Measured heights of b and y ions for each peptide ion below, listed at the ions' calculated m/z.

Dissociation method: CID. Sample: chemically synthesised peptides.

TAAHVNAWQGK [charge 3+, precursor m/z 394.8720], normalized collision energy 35
505.762;100 y9(2+)
541.281;28 y10(2+)
173.092;8 b2
518.272;4 y4
589.309;2 y5
381.188;2 b4
703.352;2 y6
332.193;2 y3
470.243;2 y8(2+)
297.653;2 b6(2+)
802.421;1 y7
426.212;1 b8(2+)
333.172;1 b7(2+)
295.158;1 y5(2+)
665.337;1 b7
204.134;1 y2
240.632;1 b5(2+)
594.299;1 b6
480.257;1 b5
352.180;1 y6(2+)
401.714;1 y7(2+)
259.640;1 y4(2+)
851.416;1 b8
147.113;1 y1
244.129;1 b3
166.600;1 y3(2+)
191.098;1 b4(2+)

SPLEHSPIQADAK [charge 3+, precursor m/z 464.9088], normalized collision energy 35
604.817;100 y11(2+)
588.288;76 b11(2+)
218.150;55 y2
532.273;44 y5
431.227;34 b8(2+)
371.708;30 y7(2+)
404.214;25 y4
495.256;20 b9(2+)
415.224;18 y8(2+)
548.275;14 y10(2+)
653.344;13 y12(2+)
185.092;13 b2
742.409;12 y7
651.310;11 b6
374.685;10 b7(2+)
326.158;10 b6(2+)
564.278;9 b5
861.446;9 b8
645.357;6 y6
530.775;6 b10(2+)
298.176;5 b3
483.754;5 y9(2+)
427.219;4 b4
266.640;3 y5(2+)
829.441;3 y8
282.642;3 b5(2+)
623.807;2 b12(2+)
147.113;2 y1
333.177;2 y3
748.362;1 b7
167.092;1 y3(2+)
966.500;1 y9
323.182;1 y6(2+)
1175.569;1 b11

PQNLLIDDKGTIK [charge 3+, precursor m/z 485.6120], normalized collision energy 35
331.198;100 y6(2+)
615.359;95 y11(2+)
776.415;61 y7
679.388;57 y12(2+)
679.414;57 b6
566.330;57 b5
453.246;48 b4
445.253;31 y8(2+)
889.499;30 y8
794.441;28 b7
418.266;27 y4
226.119;26 b2
388.711;24 y7(2+)
661.388;22 y6
273.684;22 y5(2+)
340.162;15 b3
546.361;12 y5
558.337;12 y10(2+)
501.795;11 y9(2+)
909.468;9 b8
147.113;6 y1
598.320;6 b11(2+)
1002.583;5 y9
654.862;5 b12(2+)
260.197;3 y2
1195.632;1 b11
361.245;1 y3
519.285;1 b9(2+)
1037.563;1 b9
1115.667;1 y10
1094.584;1 b10
181.126;1 y3(2+)

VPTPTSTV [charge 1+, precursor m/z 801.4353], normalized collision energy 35
504.266;100 y5
702.367;35 y7
605.314;17 y6
684.356;12 b7
496.277;6 b5
583.309;6 b6
306.166;3 y3
298.176;3 b3
407.214;1 y4
395.229;1 b4

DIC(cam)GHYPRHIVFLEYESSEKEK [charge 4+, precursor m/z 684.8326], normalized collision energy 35
869.430;100 b14(2+)
869.438;100 y14(2+)
836.400;50 y7
836.737;50 y20(3+)
748.367;43 b12(2+)
783.394;38 y19(3+)
674.833;33 b11(2+)
620.325;28 y5
707.357;27 y6
864.073;26 b21(3+)
804.909;21 b13(2+)
764.387;21 y18(3+)
500.227;19 b8(2+)
500.235;19 y8(2+)
634.310;18 b15(3+)
999.447;15 b8
999.463;15 y8
664.346;14 y16(3+)
746.293;14 b6
568.756;13 b9(2+)
1015.483;13 b16(2+)
621.298;11 y10(2+)
625.298;11 b10(2+)
718.700;9 y17(3+)
583.229;9 b5
950.962;8 b15(2+)
744.367;8 y12(2+)
499.247;8 b12(3+)
354.182;8 y6(2+)
564.756;6 y9(2+)
533.293;5 y4
735.346;5 b18(3+)
536.942;5 b13(3+)
1128.505;4 y9
1167.036;4 b19(2+)
418.703;4 y7(2+)
404.250;4 y3
843.345;4 b7
229.118;4 b2
534.275;3 y13(3+)
496.580;3 y12(3+)
947.489;3 y15(2+)
874.432;3 y21(3+)
778.360;3 b19(3+)
389.149;2 b3
1058.999;2 b17(2+)
996.015;2 y16(2+)
276.155;2 y2
417.201;2 b10(3+)
1077.547;2 y17(2+)
706.335;2 b17(3+)
1241.590;2 y10
422.176;2 b7(2+)
446.170;2 b4
279.471;1 y7(3+)
450.224;1 b11(3+)
379.507;1 b9(3+)
1388.658;1 y11
292.118;1 b5(2+)
1249.589;1 b10
1231.084;1 b20(2+)
1487.726;1 y12
236.457;1 y6(3+)
1136.505;1 b9
1174.587;1 y19(2+)
1102.515;1 b18(2+)
1348.658;1 b11
1254.602;1 y20(2+)
267.150;1 y4(2+)
1495.726;1 b12
1295.605;1 b21(2+)

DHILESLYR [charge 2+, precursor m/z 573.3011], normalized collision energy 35
780.425;100 y6
893.509;66 y7
253.093;60 b2
366.177;60 b3
667.341;38 y5
515.788;36 y8(2+)
538.298;25 y4
479.261;14 b4
608.304;13 b5
348.172;11 b6(2+)
338.182;7 y2
451.266;6 y3
971.483;3 b8
695.336;3 b6
175.119;2 y1
808.420;2 b7
447.258;1 y7(2+)
304.656;1 b5(2+)
404.714;1 b7(2+)
240.134;1 b4(2+)
334.174;1 y5(2+)

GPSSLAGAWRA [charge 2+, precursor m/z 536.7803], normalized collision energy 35
631.331;100 y6
560.294;72 y5
492.257;53 b10(2+)
442.230;27 b5
513.267;19 b6
432.235;19 y3
744.415;15 y7
831.447;10 y8
503.272;9 y4
641.325;6 b8
918.479;6 y9
246.156;5 y2
827.405;5 b9
242.114;4 b3
570.288;3 b7
329.146;2 b4
416.227;1 y8(2+)
372.711;1 y7(2+)
155.081;1 b2
316.169;1 y6(2+)
983.506;1 b10

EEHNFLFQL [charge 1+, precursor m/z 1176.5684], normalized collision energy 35
1045.474;100 b8
917.415;90 b7
770.347;73 b6
918.483;40 y7
657.263;27 b5
510.194;10 b4
1047.526;6 y8
781.424;5 y6
396.151;2 b3
667.381;2 y5
407.229;1 y3
520.313;1 y4

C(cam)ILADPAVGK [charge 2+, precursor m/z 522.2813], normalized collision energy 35
770.441;100 y8
657.357;40 y7
274.122;36 b2
471.293;27 y5
387.206;21 b3
586.320;18 y6
573.270;15 b5
840.428;9 b8
458.243;8 b4
204.134;5 y2
385.724;2 y8(2+)
303.203;2 y3
741.360;1 b7
883.525;1 y9
897.450;1 b9
442.266;1 y9(2+)
374.240;1 y4
670.323;1 b6
293.663;1 y6(2+)

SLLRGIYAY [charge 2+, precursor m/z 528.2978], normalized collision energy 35
874.515;100 b8
803.477;56 b7
640.414;56 b6
182.081;36 y1
416.182;34 y3
437.761;31 b8(2+)
253.118;27 y2
855.472;17 y7
470.309;9 b4
742.388;6 y6
201.123;5 b2
586.287;3 y5
402.242;2 b7(2+)
314.207;1 b3
484.782;1 y8(2+)
320.711;1 b6(2+)
264.169;1 b5(2+)
529.266;1 y4

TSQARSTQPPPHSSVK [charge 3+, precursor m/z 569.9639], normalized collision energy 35
424.735;100 y8(2+)
848.462;75 y8
860.422;70 b8
760.402;47 y14(2+)
751.410;38 y7
654.357;17 y6
430.715;17 b8(2+)
781.390;14 b15(2+)
696.373;12 y13(2+)
732.363;10 b7
479.241;10 b9(2+)
803.918;10 y15(2+)
376.208;10 y7(2+)
527.767;8 b10(2+)
327.682;7 y6(2+)
544.284;6 b5
557.304;6 y5
688.339;5 b13(2+)
366.685;4 b7(2+)
660.855;4 y12(2+)
189.087;3 b2
631.316;3 b6
539.288;3 y10(2+)
644.823;2 b12(2+)
420.245;1 y4
246.181;1 y2
317.146;1 b3
388.183;1 b4
976.521;1 y9
279.156;1 y5(2+)
576.294;1 b11(2+)

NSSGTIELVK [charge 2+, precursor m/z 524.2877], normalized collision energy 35
846.493;100 y8
759.461;75 y7
202.082;36 b2
601.392;18 y5
467.266;15 y9(2+)
901.463;14 b9
702.440;14 y6
488.308;13 y4
289.114;6 b3
359.265;6 y3
447.183;4 b5
933.525;4 y9
246.181;4 y2
423.750;3 y8(2+)
802.394;3 b8
689.310;3 b7
560.267;2 b6
346.136;2 b4
147.113;1 y1
301.200;1 y5(2+)
380.234;1 y7(2+)
351.723;1 y6(2+)